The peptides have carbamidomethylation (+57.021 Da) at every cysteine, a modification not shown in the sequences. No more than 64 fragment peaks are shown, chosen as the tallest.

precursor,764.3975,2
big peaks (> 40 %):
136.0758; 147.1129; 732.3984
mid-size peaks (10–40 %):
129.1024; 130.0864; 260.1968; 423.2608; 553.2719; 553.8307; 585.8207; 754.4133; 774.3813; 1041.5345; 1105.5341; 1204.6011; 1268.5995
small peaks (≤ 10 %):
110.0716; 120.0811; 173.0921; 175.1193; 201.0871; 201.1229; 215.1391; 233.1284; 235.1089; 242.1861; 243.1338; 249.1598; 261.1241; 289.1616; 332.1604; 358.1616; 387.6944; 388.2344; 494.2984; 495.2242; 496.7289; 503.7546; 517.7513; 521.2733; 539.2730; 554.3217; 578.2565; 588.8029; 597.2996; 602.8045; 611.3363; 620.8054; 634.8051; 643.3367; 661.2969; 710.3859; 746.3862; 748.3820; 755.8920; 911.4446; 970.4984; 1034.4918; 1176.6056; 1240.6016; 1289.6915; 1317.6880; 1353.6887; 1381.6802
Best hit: LEDM[Oxidation]RIPYAYLK (confidence 99%)
Modifications: oxidation on M4; Elemental formula: C70H110N16O20S; Calculated monoisotopic mass: 1526.7803 Da; Error: +0.1 ppm; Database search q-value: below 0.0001; Observed mass: 1526.780 Da; Order not shown by the fragments: L1-E2, M4-R5, P7-Y8
Labelled peaks: 129.1024 [y1-18], 130.0864 [y1-17], 136.0758 [imm. Y], 147.1129 [y1], 215.1391 [a2], 233.1284 [int PY-28], 235.1089 [int YA], 242.1861 [y2-18], 243.1338 [b2], 260.1968 [y2], 261.1241 [int PY], 332.1604 [int PYA], 358.1616 [b3], 387.6944 [b6^2], 423.2608 [y3], 494.2984 [y4], 495.2242 [int PYAY], 517.7513 [b8^2], 553.2719 [b9^2], 585.8207 [y9^2], 597.2996 [b5-64], 611.3363 [y10-64^2], 634.8051 [b10^2], 643.3367 [y10^2], 661.2969 [b5], 710.3859 [b6-64], 732.3984 [p-64^2], 746.3862 [a6], 754.4133 [y6], 774.3813 [b6], 970.4984 [b8-64], 1034.4918 [b8], 1041.5345 [b9-64], 1105.5341 [b9], 1204.6011 [b10-64], 1240.6016 [a10], 1268.5995 [b10], 1317.6880 [b11-64], 1353.6887 [a11], 1381.6802 [b11]

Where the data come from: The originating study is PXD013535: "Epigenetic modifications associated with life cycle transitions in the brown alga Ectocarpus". organism=Ectocarpus siliculosus. Conditions of this sample: strain: Ec32; material: histones from isolated nuclei; extract: acid-extracted histones, SDS-PAGE gel band, protease digest. The proteins underwent trypsin digestion. Note that the data were acquired on Q Exactive HF-X with HCD fragmentation.